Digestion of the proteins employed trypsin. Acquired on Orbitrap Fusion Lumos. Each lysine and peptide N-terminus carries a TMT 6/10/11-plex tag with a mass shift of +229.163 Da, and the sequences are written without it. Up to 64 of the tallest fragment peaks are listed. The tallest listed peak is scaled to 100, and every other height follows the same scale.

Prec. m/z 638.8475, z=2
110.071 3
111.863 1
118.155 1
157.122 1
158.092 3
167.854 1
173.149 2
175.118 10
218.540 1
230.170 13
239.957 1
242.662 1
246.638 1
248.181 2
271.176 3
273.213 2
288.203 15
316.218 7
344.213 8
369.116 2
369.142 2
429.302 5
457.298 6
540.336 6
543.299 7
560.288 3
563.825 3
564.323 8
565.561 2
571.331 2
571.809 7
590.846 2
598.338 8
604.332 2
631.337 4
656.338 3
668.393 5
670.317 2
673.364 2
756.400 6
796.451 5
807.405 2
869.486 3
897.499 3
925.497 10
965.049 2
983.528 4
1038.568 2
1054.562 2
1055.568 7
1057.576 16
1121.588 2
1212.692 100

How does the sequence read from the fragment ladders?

At charge 2+, a precursor m/z of 638.8475 gives a neutral mass of 1275.680 Da.

y ladder (C-terminus first), start = water + proton (19.018):
y1 175.118: +156.100 = R
y2 288.203: +113.085 = L/I
y 673.364: +385.161 = a gap, left open
The gap from the last y ion to the whole peptide (MH+) is 603.32, which corresponds to a gap, left open

b ladder from the N-terminus, baseline proton = 1.007:
b1 344.213: +343.206 = N with the terminal +229.16
b2 457.298: +113.085 = L/I
b3 604.332: +147.034 = M(+15.99)

From these steps alone: NLM(+15.99){385.161}LR. Each L may be isoleucine.

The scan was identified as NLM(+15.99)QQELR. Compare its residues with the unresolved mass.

385.161 Da is QQE, whose residues add up to 385.160.
Total: 1275.681 Da calculated, 1275.680 Da from the precursor.

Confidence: 98%
Explained peaks: 158.092: y1-NH3, 175.118: y1, 230.170: tag ion, 271.176: y2-NH3, 288.203: y2, 316.218: a1, 344.213: b1, 429.302: a2, 457.298: b2, 540.336: b3-CH4SO, 604.332: b3, 656.338: y5-NH3, 668.393: b4-CH4SO, 673.364: y5, 756.400: y6-CH4SO, 796.451: b5-CH4SO, 869.486: y7-CH4SO, 925.497: b6-CH4SO